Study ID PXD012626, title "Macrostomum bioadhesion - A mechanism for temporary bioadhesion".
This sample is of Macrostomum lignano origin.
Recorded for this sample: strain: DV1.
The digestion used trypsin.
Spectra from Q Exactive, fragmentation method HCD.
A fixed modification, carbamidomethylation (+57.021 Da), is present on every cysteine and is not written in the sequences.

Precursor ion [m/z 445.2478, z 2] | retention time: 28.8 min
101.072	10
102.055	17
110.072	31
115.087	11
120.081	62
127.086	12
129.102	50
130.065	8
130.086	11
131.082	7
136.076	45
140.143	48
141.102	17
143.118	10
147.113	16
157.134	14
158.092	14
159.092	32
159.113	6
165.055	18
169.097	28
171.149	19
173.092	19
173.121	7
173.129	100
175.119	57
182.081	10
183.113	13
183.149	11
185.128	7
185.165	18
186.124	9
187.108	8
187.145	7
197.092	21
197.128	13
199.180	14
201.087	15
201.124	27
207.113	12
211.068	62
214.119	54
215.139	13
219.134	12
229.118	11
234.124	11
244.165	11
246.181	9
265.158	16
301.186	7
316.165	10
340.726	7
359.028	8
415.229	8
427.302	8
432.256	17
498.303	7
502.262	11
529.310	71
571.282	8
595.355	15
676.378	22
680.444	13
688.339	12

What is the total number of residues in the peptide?
Residues: 8.

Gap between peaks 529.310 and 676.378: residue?
The gap equals 147.068 and corresponds to phenylalanine (F), which has a residue mass of 147.068.

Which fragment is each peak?
y1 +R at 175.119; y4 +ASV at 432.256; y5 +P at 529.310; y5^2 at 265.158; y6 +F at 676.378; b2 +VN at 214.119; y1-NH3 at 158.092; y4-NH3 at 415.229; b2-NH3 at 197.092; a2 at 186.124; internal FPA at 316.165; immonium F at 120.081

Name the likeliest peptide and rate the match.
VNFPASVR
Confidence: 98%
Other possibilities: n/a

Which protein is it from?
DUF4200 domain-containing protein (BOX15_Mlig025904g1, A0A267FN52), residues 49 to 56 (other genes whose proteins hold it: 2).

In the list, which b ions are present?
b2.

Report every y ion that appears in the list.
y1, y4, y5 and y6.